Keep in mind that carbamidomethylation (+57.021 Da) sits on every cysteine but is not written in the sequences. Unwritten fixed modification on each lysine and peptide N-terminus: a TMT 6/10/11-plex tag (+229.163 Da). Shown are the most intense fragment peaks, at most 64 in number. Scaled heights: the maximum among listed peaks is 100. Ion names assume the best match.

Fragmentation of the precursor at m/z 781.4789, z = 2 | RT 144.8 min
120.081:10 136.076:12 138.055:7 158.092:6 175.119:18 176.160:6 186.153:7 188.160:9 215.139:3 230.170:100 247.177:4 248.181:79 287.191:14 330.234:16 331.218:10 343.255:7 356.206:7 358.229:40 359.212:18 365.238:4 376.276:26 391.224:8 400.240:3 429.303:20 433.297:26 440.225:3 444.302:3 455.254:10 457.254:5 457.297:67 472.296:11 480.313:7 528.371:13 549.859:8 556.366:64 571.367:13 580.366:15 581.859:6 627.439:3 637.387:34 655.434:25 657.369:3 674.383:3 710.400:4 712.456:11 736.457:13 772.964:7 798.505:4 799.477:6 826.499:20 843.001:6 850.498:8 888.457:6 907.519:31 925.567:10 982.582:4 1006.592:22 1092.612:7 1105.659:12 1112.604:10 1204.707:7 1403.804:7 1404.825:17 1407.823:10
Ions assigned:
- y1, 376.28
- y2, 433.30
- y3, 580.37
- y4, 637.39
- y5, 736.46
- y6, 850.50
- y7, 907.52
- y8, 1006.59
- y9, 1105.66
- b1, 287.19
- b2, 358.23
- b3, 457.30
- b4, 556.37
- b5, 655.43
- b6, 712.46
- b7, 826.50
- b8, 925.57
- b9, 982.58
- a2, 330.23
- a3, 429.30
- a4, 528.37
- a5, 627.44
- a7, 798.51
- precursor-NH3(2+), 772.96
- imm F, 120.08
- whole tag, 230.17
Suggested sequence: GAVVVGNVGFGK
Estimated confidence: very strong
PTMs: only the fixed ones; Molecular formula: C66[13C]8H122N16[15N]2O18; Theoretical neutral mass: 1560.9394 Da; Cleavages seen: 11 of 11; Residues the ladder does not order: none

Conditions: Species sampled: Homo sapiens. Experimental condition: material: lung tissue; clinical group: never-smoker lung adenocarcinoma without EGFR or ALK alteration; extract: tryptic peptides, high-pH reversed-phase fraction, global proteome; fraction: 21. Protease: trypsin. Mass spectrometer Q Exactive, fragmentation HCD.